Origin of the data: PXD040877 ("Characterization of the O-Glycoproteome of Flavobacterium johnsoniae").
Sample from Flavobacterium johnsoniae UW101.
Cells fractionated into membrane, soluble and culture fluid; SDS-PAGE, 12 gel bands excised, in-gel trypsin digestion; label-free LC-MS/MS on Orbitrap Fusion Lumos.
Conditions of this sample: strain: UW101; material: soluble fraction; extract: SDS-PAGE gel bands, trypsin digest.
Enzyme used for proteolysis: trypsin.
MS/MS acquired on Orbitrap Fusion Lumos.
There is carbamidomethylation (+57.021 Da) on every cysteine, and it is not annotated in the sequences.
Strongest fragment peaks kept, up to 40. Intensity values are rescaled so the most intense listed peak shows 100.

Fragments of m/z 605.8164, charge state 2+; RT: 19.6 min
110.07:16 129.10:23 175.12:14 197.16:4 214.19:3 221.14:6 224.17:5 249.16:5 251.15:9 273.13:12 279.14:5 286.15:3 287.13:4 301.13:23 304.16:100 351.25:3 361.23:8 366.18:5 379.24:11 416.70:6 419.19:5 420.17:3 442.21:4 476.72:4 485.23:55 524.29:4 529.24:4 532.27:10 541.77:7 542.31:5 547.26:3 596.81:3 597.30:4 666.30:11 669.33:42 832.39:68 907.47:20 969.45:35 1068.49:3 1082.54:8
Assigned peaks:
y1: 175.12
y2: 304.16
y3: 419.19
y4: 532.27
y5: 669.33
y6: 832.39
y6++: 416.70
y7: 969.45
y7++: 485.23
y8: 1082.54
y8++: 541.77
b3: 379.24
b4: 542.31
b7: 907.47
y2-H2O: 286.15
y2-NH3: 287.13
b2-H2O: 224.17
b3-H2O: 361.23
b4-H2O: 524.29
a2: 214.19
a3: 351.25
prec-H2O++: 596.81
prec-NH3++: 597.30
internal IH: 251.15
internal HY-CO: 273.13
internal HY: 301.13
internal HID: 366.18
internal YHID: 529.24
immonium H: 110.07
Leading candidate: KIHYHIDER, very high
Elemental formula: C54H83N17O15
Matched intensity: 87%
Cleavages seen: 8 of 8
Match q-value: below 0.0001
Protein: Transglutaminase (Fjoh_2833, A5FG08)
Protein's organism: Flavobacterium johnsoniae
Precursor neutral mass: 1209.618 Da
Order not shown by the fragments: none